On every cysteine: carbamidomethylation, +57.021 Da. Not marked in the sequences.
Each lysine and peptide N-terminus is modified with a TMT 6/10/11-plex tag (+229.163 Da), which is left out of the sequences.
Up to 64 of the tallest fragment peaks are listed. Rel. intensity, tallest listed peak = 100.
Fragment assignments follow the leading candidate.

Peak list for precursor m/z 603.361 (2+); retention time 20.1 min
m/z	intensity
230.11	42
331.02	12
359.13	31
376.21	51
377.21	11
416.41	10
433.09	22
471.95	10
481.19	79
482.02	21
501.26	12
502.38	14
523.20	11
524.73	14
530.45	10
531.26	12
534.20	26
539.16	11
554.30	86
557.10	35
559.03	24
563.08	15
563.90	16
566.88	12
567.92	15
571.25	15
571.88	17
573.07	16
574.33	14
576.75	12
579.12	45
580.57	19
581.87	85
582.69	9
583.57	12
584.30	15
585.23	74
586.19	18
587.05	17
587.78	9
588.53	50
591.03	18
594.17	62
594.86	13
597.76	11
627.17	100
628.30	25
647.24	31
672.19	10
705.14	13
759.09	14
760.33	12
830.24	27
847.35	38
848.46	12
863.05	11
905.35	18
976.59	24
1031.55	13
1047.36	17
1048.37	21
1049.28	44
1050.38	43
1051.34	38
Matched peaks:
y1	376.21
y2	433.09
y3	534.20
y4	647.24
y6	847.35
b1	359.13
b3	559.03
b4	672.19
b6	830.24
a1	331.02
a3	531.26
parent-H2O²⁺	594.17
y1 13C	377.21
y6 13C	848.46
Proposed peptide: EAELTGK
Confidence in the match: 0.95
Elemental formula: C47[13C]8H94N10[15N]2O17; Monoisotopic mass: 1204.7069 Da; Intensity explained: 22%; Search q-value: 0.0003; Precursor neutral mass: 1204.707 Da; Stretches of unproven order: A2-E3

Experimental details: Organism: Homo sapiens. Conditions of this sample: material: cells (streptavidin-enriched proximity-labeled proteins); genotype: doxycycline-inducible AT1R-APEX overexpression; extract: biotin-streptavidin enrichment; method: TMT multiplexed labeling, Orbitrap. The protease here was trypsin. Tandem mass spectra were obtained by CID. The fragment scans are low resolution (about ±0.5 m/z).